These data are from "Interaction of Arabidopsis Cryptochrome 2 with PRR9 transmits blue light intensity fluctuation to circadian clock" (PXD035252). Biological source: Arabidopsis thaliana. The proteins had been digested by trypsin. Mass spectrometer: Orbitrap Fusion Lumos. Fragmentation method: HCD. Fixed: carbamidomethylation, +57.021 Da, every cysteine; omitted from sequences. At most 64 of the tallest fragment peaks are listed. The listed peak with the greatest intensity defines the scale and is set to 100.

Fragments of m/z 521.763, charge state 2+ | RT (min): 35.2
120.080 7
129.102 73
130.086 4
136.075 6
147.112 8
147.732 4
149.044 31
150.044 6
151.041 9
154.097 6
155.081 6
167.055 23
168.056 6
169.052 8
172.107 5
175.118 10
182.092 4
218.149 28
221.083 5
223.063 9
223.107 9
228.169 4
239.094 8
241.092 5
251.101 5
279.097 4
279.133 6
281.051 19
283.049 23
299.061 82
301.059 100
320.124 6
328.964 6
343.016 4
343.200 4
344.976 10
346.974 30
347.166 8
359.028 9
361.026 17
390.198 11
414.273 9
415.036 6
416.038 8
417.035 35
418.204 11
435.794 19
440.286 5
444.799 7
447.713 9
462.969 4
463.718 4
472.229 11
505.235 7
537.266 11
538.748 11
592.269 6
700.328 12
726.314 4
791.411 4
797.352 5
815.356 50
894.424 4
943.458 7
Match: VKDYFGDAK 0.99
Mods: none
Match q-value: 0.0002
Neutral mass: 1041.511 Da
Order taken from the database: G6-D7
Ion assignments: y1-18 (129.102), y7 (815.356), y2 (218.149), y6 (700.328), y8(2+) (472.229), y5 (537.266), y4 (390.198), y1 (147.112), b6-17(2+) (347.166), F immonium (120.080), y8 (943.458), internal FGD (320.124), Y immonium (136.075), y7-18 (797.352), b2 (228.169), y1-17 (130.086), y8-17(2+) (463.718), b3 (343.200)